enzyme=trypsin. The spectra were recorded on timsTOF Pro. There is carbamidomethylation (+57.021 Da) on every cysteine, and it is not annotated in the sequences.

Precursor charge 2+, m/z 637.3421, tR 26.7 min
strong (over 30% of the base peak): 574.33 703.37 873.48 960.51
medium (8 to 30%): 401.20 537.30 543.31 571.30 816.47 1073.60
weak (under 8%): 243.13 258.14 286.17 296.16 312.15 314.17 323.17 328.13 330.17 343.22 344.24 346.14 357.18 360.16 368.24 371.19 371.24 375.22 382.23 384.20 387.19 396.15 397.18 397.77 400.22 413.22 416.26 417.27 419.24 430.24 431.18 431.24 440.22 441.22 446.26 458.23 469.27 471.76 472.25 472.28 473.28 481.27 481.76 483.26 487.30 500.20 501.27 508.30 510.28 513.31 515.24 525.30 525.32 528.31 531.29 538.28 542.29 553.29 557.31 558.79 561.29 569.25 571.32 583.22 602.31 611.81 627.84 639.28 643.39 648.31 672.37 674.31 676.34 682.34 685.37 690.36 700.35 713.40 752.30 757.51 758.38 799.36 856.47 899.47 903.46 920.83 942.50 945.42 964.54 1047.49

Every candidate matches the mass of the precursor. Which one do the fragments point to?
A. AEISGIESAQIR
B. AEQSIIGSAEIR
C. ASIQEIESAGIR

Result: A, AEISGIESAQIR. Looking at matched b and y ions, we get 14 for A, 3 for B and 2 for C.

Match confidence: 99%
Fragment ions: y3 (416.26) | y4 (487.30) | y5 (574.33) | y6 (703.37) | y7 (816.47) | y8 (873.48) | y9 (960.51) | y10 (1073.60) | y10 2+ (537.30) | b3 (314.17) | b4 (401.20) | b5 (458.23) | b6 (571.32) | b7 (700.35) | y5-NH3 (557.31) | y6-H2O (685.37) | y7-NH3 2+ (400.22) | y8-NH3 (856.47) | y9-H2O (942.50) | y9-NH3 2+ (472.25) | b3-H2O (296.16) | b5-H2O (440.22) | b6-H2O (553.29) | b7-H2O (682.34) | a3 (286.17) | a6 (543.31) | internal ISG (258.14) | internal EIS (330.17) | internal EISG (387.19)